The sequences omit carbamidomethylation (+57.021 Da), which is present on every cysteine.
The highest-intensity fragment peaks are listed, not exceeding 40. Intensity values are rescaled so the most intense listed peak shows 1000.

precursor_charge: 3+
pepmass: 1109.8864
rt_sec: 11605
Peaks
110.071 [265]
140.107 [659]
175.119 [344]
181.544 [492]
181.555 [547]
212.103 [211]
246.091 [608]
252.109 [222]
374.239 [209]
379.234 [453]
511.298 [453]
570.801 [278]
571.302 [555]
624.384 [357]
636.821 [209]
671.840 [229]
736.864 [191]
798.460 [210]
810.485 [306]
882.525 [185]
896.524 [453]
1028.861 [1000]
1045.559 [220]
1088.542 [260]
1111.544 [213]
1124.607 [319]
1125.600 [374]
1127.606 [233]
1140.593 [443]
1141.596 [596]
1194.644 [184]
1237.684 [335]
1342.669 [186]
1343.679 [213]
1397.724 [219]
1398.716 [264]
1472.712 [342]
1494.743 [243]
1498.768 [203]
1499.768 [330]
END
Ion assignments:
m/z 374.239: y3+
m/z 511.298: y4+
m/z 624.384: y5+
m/z 810.485: y7+
m/z 1124.607: y10+
m/z 1237.684: y11+
m/z 1397.724: y12+
m/z 1498.768: y13+
m/z 246.091: b2+
m/z 1141.596: b9+
m/z 571.302: b9++
m/z 1343.679: y23-H2O++
m/z 379.234: int(PPK[+56.0262])
m/z 110.071: Imm-H
m/z 1125.600: y10+ 13C
m/z 1398.716: y12+ 13C
m/z 1499.768: y13+ 13C
Best match: MNPPK[+56.0262]FSK[+56.0262]VEDMAELTCLNEASVLHNLK, probability 30%; or anything else, probability 70%
Observed mass: 3326.637 Da

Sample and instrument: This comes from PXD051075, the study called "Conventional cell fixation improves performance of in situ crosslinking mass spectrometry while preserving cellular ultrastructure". The study's record names Escherichia coli and Homo sapiens. Recorded for this sample: strain: A549; material: cells; treatment: 4% formaldehyde fixation; dose: 1 mM labeling reagent; time: 30 min labeling; medium: Ham's F-12K with 10% FBS. Protease used: trypsin. Fragmentation was carried out by HCD, with Orbitrap Eclipse as the instrument.